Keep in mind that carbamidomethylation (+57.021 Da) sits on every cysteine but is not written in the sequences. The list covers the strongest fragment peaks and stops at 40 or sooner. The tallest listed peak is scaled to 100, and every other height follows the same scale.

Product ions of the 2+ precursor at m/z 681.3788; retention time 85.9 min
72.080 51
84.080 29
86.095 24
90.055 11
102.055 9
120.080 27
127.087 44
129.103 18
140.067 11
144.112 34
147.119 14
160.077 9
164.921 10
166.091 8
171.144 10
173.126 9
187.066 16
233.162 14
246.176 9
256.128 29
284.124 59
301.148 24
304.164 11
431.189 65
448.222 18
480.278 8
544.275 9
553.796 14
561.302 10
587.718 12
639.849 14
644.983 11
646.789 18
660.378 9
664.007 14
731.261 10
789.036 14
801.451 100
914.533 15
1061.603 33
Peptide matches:
1) K(carb)EFLPDVMIVK, tentative, 40%
Measured neutral mass: 1360.743 Da
Peak identities:
72.080 51 immonium V
84.080 29 immonium K-NH3
86.095 24 immonium L/I
90.055 11 ?
102.055 9 immonium E
120.080 27 immonium F
127.087 44 ?
129.103 18 y1-H2O
140.067 11 ?
144.112 34 a1
147.119 14 ?
160.077 9 ?
164.921 10 ?
166.091 8 ?
171.144 10 ?
173.126 9 ?
187.066 16 ?
233.162 14 ?
246.176 9 ?
256.128 29 ?
284.124 59 b2-NH3
301.148 24 b2
304.164 11 ?
431.189 65 b3-NH3
448.222 18 b3
480.278 8 ?
544.275 9 b4-NH3
553.796 14 ?
561.302 10 b4
587.718 12 ?
639.849 14 ?
644.983 11 ?
646.789 18 ?
660.378 9 ?
664.007 14 ?
731.261 10 ?
789.036 14 ?
801.451 100 y7
914.533 15 y8
1061.603 33 y9

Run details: Derived from Haloferax mediterranei ATCC 33500. Recorded for this sample: strain: R-4 (ATCC 33500); material: membrane fraction (detergent micelles); genotype: wild type; treatment: anaerobic with 50 mM nitrate (denitrifying); time: 6 days anaerobic incubation; medium: 20% salt water with 0.5% yeast extract; extract: Triton X-100 solubilised membrane proteins; method: reversed-phase peptide LC, positive ESI QTOF, Auto MS/MS. The peptides result from digestion with trypsin. Fragmentation was done with CID.